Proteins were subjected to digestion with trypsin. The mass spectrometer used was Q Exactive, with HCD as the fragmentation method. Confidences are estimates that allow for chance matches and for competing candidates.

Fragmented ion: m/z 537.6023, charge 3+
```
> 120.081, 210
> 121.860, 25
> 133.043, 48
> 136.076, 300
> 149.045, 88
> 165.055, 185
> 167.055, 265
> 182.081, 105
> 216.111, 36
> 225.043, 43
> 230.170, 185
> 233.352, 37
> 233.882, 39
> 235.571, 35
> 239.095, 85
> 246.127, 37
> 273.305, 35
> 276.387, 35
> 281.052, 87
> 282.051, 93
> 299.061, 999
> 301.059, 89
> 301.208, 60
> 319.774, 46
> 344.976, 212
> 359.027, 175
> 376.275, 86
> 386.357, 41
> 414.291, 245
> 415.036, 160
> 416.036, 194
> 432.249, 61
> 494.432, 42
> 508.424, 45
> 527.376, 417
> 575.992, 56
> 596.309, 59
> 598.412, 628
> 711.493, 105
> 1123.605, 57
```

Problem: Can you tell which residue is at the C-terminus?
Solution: Tyrosine [Y].

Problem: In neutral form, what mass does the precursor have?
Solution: The neutral mass is 1609.785 Da, from (m/z − 1.00728) × 3.

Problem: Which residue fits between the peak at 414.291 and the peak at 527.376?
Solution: Observed difference: 113.085. Matching residue: leucine or isoleucine (L/I). Residue mass: 113.084.

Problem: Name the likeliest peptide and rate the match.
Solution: (+229.16)-ALLAIC(+57.02)AGDAEDY
Assignment confidence: near certain, 99%

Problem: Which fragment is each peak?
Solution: 133.043 = imm. C(cam), 136.076 = imm. Y, 182.081 = y1, 230.170 = whole tag, 301.208 = b1, 414.291 = b2, 527.376 = b3, 598.412 = b4, 711.493 = b5

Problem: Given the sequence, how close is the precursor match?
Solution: theoretical_mz=537.6026; error=-0.6 ppm.

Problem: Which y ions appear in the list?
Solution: y1.

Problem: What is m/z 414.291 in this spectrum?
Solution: m/z 414.291 is labelled b2, which refers to the first 2 residues (AL), charge 1+.

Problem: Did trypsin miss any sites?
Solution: No site was missed.